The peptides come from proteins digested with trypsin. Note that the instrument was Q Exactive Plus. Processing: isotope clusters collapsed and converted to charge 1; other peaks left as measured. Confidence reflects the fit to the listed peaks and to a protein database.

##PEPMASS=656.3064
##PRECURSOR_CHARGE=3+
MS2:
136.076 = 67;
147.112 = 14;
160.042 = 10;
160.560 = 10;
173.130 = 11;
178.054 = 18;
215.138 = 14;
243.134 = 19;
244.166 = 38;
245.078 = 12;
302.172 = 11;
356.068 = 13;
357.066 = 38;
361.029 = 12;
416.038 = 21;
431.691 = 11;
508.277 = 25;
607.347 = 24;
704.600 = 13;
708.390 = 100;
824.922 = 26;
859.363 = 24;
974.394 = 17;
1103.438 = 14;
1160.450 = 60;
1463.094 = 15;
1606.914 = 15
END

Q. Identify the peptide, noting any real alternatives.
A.
- N(deam)SIGHGYEDEGVTVTYPK	0.95

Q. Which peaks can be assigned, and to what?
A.
* 136.076 = Y immonium
* 147.112 = y1
* 244.166 = y2
* 245.078 = int(ED)
* 302.172 = int(TVT)
* 508.277 = y4
* 607.347 = y5
* 708.390 = y6
* 859.363 = b8
* 974.394 = b9
* 1103.438 = b10
* 1160.450 = b11

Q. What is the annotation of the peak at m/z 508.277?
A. Identity of m/z 508.277: y4 - the last 4 residues (TYPK), charge 1+.

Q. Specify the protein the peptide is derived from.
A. Peptidase family M1 (SAMN05444388_101750, A0A1M5H924), residues 252 to 269.